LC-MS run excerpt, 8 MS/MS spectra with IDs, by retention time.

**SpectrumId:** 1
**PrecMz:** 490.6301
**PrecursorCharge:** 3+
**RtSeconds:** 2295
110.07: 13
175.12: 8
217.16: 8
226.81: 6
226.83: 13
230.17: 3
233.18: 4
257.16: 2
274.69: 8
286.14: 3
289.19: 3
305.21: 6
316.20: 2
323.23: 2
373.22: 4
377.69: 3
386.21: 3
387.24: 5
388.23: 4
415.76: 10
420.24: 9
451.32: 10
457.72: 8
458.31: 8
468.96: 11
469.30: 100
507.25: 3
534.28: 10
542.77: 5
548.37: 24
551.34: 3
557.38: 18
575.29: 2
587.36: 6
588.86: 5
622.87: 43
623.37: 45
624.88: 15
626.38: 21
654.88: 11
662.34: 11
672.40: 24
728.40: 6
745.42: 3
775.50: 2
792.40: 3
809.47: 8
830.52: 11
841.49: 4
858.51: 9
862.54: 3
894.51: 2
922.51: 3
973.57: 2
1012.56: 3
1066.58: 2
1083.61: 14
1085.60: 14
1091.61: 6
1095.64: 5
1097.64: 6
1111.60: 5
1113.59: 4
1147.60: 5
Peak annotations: 469.30 -> prec-CH4SO+++, 548.37 -> y(2), 451.32 -> y(1), 858.51 -> b(6)-CH4SO, 274.69 -> y(2)++, 305.21 -> cleaved tag, 792.40 -> b(5)-NH3, 862.54 -> y(6), 922.51 -> b(6), 894.51 -> a(6), 775.50 -> y(5)
Peptide candidates:
#1 (+304.21)-RM(+15.99)SGGLPK(+304.21) (prob. 90%)
Precursor error: +0.2 ppm
Share of listed intensity explained: 27%
Measured neutral mass: 1468.868 Da
Stretches of unproven order: R1-M2, G4-L6

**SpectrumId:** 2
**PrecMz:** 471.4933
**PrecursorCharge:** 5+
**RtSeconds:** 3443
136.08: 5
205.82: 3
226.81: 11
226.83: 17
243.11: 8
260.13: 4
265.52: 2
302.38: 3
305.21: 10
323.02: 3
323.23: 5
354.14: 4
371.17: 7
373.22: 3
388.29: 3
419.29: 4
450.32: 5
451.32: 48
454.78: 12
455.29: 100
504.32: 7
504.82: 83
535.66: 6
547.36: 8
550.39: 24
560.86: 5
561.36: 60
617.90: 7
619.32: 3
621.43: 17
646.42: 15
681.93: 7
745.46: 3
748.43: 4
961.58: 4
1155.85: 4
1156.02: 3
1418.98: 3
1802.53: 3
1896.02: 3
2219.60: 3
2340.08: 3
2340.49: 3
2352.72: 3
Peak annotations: 455.29 -> b(3)++, 504.82 -> b(4)++, 561.36 -> b(5)++, 451.32 -> y(1), 550.39 -> y(2), 621.43 -> y(3), 646.42 -> b(7)++, 305.21 -> cleaved tag, 243.11 -> internal-NQ, 681.93 -> b(8)++, 617.90 -> b(6)++, 371.17 -> internal-NQQ
Peptide candidates:
#1 (+304.21)-K(+304.21)GDVIIGANQQAVK(+304.21) (prob. 99%)
Precursor error: -0.4 ppm
Share of listed intensity explained: 72%
Measured neutral mass: 2352.430 Da
Stretches of unproven order: K1-D3, N9-Q11

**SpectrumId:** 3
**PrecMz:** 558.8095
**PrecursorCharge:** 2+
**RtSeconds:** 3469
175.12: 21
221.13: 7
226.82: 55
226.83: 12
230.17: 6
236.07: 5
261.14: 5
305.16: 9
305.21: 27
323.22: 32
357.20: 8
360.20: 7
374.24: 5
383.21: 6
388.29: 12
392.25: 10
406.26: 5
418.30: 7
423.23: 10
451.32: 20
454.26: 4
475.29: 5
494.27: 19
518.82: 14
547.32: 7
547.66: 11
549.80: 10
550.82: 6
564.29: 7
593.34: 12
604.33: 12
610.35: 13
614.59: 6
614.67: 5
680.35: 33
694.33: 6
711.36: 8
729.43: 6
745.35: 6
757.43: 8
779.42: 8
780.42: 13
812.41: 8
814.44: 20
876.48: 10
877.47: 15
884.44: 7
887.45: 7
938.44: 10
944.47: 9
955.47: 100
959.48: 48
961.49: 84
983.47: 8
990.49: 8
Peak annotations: 305.21 -> cleaved tag, 175.12 -> y(1), 814.44 -> b(5), 610.35 -> b(3), 549.80 -> prec-H2O++, 711.36 -> y(7), 564.29 -> y(6), 360.20 -> y(4), 694.33 -> y(7)-NH3, 406.26 -> b(1)
Peptide candidates:
#1 (+304.21)-TFGFGAGR (prob. 90%)
Precursor error: -0.3 ppm
Share of listed intensity explained: 15%
Measured neutral mass: 1115.604 Da
Stretches of unproven order: A6-G7

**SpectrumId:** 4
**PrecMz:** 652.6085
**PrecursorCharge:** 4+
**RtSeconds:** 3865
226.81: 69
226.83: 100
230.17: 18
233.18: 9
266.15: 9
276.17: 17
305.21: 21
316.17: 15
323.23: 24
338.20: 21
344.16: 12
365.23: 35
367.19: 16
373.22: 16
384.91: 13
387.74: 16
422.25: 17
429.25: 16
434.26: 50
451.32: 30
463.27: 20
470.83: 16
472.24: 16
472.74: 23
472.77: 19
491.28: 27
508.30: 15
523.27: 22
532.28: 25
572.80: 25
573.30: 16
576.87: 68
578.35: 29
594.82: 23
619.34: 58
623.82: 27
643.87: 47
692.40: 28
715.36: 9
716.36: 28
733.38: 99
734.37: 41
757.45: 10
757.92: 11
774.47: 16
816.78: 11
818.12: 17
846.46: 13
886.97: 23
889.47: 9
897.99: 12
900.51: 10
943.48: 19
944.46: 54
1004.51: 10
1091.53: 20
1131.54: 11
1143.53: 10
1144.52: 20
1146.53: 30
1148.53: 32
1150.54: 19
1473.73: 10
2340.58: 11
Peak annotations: 576.87 -> y(5)++, 451.32 -> y(1), 578.35 -> b(3), 692.40 -> y(7)++, 305.21 -> cleaved tag, 774.47 -> b(5), 470.83 -> y(3)++, 384.91 -> y(5)+++, 757.92 -> y(8)++
Peptide candidates:
#1 (+304.21)-VSSPVSTMMAC(+57.02)PDGK(+304.21)K(+304.21) (prob. 90%)
Precursor error: -0.1 ppm
Share of listed intensity explained: 15%
Measured neutral mass: 2606.405 Da
Stretches of unproven order: V1-S3, P4-V5, S6-M8, A10-C11, P12-D13, G14-K15

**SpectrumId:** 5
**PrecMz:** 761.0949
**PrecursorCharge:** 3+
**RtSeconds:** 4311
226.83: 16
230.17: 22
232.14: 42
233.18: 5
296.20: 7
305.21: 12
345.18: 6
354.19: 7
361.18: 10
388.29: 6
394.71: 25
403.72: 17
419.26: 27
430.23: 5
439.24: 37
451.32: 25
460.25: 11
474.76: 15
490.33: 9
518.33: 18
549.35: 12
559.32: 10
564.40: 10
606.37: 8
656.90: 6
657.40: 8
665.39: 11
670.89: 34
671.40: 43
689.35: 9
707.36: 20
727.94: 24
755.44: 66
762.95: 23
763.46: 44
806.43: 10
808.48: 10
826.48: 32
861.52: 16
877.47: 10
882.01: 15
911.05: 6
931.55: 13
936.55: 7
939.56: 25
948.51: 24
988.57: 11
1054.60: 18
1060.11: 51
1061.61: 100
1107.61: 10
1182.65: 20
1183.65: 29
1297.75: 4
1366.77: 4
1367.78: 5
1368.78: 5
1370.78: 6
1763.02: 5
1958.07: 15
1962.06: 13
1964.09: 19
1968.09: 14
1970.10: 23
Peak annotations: 451.32 -> y(1), 948.51 -> b(8), 707.36 -> b(5), 305.21 -> cleaved tag, 877.47 -> b(7), 564.40 -> y(2), 806.43 -> b(6), 1107.61 -> y(8), 689.35 -> b(5)-H2O, 936.55 -> y(6)
Peptide candidates:
#1 (+304.21)-GSGNSVAALLGNSNGNLK(+304.21) (prob. 99%)
Precursor error: -2.4 ppm
Share of listed intensity explained: 12%
Measured neutral mass: 2280.263 Da
Stretches of unproven order: G1-S5, G11-N12, S13-N16
Apparently also in the isolation window: (+304.21)-NVFK(+304.21)NEIAPVVVEGR (3+), giving 232.14 -> y(2), 361.18 -> y(3), 460.25 -> y(4), 518.33 -> b(2), 559.32 -> y(5), 665.39 -> b(3), 755.44 -> y(7), 826.48 -> y(8), 939.56 -> y(9), 1182.65 -> y(11)

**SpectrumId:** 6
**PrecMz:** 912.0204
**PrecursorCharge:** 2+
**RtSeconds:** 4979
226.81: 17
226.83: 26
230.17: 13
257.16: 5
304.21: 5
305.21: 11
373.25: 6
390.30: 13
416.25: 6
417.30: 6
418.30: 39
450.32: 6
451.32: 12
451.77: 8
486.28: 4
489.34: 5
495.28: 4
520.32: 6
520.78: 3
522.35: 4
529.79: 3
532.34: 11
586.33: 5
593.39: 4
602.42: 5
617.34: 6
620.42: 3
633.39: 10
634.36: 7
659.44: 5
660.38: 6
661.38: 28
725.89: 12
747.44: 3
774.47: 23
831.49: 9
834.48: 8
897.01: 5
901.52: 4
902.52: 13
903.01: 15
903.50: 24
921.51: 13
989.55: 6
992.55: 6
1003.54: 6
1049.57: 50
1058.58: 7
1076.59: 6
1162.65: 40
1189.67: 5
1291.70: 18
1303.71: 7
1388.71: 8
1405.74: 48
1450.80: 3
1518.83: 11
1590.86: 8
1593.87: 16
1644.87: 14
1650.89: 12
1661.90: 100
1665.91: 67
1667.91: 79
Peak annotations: 1049.57 -> y(10), 1405.74 -> y(13), 1162.65 -> y(11), 418.30 -> b(1), 661.38 -> b(3), 903.50 -> prec-NH3++, 774.47 -> b(4), 1291.70 -> y(12), 903.01 -> prec-H2O++, 390.30 -> a(1), 902.52 -> b(6), 921.51 -> y(8), 532.34 -> b(2), 305.21 -> cleaved tag, 633.39 -> a(3), 831.49 -> b(5), 1388.71 -> y(13)-NH3, 834.48 -> y(7), 634.36 -> y(5), 1058.58 -> b(8)-H2O, 1303.71 -> b(10), 373.25 -> y(3), 992.55 -> y(9), 1076.59 -> b(8), 520.32 -> y(4), 617.34 -> y(5)-NH3, 989.55 -> b(7), 1189.67 -> b(9), 257.16 -> y(2)-NH3, 747.44 -> y(6)
Peptide candidates:
#1 (+304.21)-LNELGASSINFVVR (prob. 99%)
Precursor error: -0.6 ppm
Share of listed intensity explained: 48%
Measured neutral mass: 1822.026 Da
Stretches of unproven order: V12-R14

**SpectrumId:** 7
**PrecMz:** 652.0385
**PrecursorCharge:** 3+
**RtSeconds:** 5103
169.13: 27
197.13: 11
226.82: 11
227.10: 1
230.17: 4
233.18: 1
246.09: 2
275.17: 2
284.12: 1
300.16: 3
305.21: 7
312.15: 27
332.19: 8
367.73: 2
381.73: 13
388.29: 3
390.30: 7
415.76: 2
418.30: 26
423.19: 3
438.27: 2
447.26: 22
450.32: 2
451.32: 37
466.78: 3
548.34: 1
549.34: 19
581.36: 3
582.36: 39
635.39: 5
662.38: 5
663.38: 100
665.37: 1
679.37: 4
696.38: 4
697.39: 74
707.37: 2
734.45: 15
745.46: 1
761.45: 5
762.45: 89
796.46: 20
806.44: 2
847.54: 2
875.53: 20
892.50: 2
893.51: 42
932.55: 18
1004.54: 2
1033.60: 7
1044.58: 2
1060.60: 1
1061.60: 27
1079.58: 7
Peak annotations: 663.38 -> b(3), 762.45 -> b(4), 697.39 -> y(3), 893.51 -> y(5), 582.36 -> y(2), 451.32 -> y(1), 169.13 -> internal-PV-CO, 312.15 -> internal-PVD, 1061.60 -> b(7), 418.30 -> b(1), 447.26 -> y(5)++, 796.46 -> y(4), 875.53 -> b(5), 549.34 -> b(2), 932.55 -> b(6), 734.45 -> a(4), 197.13 -> internal-PV, 1033.60 -> a(7), 390.30 -> a(1), 305.21 -> cleaved tag, 1079.58 -> y(7), 635.39 -> a(3), 679.37 -> y(3)-H2O, 300.16 -> internal-LGE, 246.09 -> internal-MN, 1004.54 -> y(6)-H2O, 1044.58 -> b(7)-NH3, 847.54 -> a(5), 284.12 -> internal-GEP, 227.10 -> internal-EP
Peptide candidates:
#1 (+304.21)-IMNVLGEPVDMK(+304.21) (prob. 99%)
Precursor error: +0.6 ppm
Share of listed intensity explained: 88%
Measured neutral mass: 1953.094 Da
Stretches of unproven order: none

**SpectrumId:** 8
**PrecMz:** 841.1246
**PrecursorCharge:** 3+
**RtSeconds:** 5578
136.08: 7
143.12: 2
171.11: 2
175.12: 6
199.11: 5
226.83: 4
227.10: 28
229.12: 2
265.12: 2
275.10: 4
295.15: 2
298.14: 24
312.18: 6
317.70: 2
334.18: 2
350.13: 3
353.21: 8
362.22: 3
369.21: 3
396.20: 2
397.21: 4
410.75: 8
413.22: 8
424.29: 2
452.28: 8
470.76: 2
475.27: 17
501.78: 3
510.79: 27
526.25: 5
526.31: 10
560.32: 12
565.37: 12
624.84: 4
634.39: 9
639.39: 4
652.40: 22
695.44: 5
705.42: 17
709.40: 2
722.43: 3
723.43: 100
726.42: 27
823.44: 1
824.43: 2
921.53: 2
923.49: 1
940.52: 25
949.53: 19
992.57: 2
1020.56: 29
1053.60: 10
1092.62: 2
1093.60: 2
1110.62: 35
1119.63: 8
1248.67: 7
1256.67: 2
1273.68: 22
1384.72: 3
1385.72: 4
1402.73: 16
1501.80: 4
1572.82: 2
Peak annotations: 723.43 -> b(4), 1110.62 -> y(10), 1020.56 -> b(7), 227.10 -> internal-PE, 726.42 -> y(6), 940.52 -> y(8), 298.14 -> internal-APE, 652.40 -> b(3), 1273.68 -> y(11), 949.53 -> b(6), 705.42 -> b(4)-H2O, 1402.73 -> y(12), 565.37 -> b(2), 1053.60 -> y(9), 526.31 -> y(4), 634.39 -> b(3)-H2O, 452.28 -> b(1), 413.22 -> y(3), 1119.63 -> b(8), 1248.67 -> b(9), 136.08 -> Imm-Y, 175.12 -> y(1), 312.18 -> y(2), 695.44 -> a(4), 526.25 -> internal-PEAVE, 199.11 -> internal-PE-CO, 1501.80 -> y(13), 639.39 -> y(5), 1385.72 -> y(12)-H2O isotope, 397.21 -> internal-PEAV, 369.21 -> internal-LSAP, 1384.72 -> y(12)-H2O, 350.13 -> internal-EYG, 1093.60 -> y(10)-NH3, 229.12 -> internal-VE, 171.11 -> internal-AV, 334.18 -> internal-YGL, 396.20 -> y(3)-NH3, 824.43 -> y(7)-NH3, 143.12 -> internal-AV-CO, 470.76 -> y(8)++, 1256.67 -> y(11)-NH3, 921.53 -> a(6), 295.15 -> y(2)-NH3, 424.29 -> a(1), 1572.82 -> y(14), 1092.62 -> y(10)-H2O, 992.57 -> a(7), 709.40 -> y(6)-NH3, 823.44 -> y(7)-H2O, 923.49 -> y(8)-NH3
Peptide candidates:
#1 (+304.21)-FLSAPEAVEYGLVDSILTHR (prob. 99%)
Precursor error: -1.2 ppm
Share of listed intensity explained: 85%
Measured neutral mass: 2520.352 Da
Stretches of unproven order: P5-E6, V13-D14

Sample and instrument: Proteins were cut into peptides with trypsin. The instrument in this experiment was Orbitrap Fusion Lumos.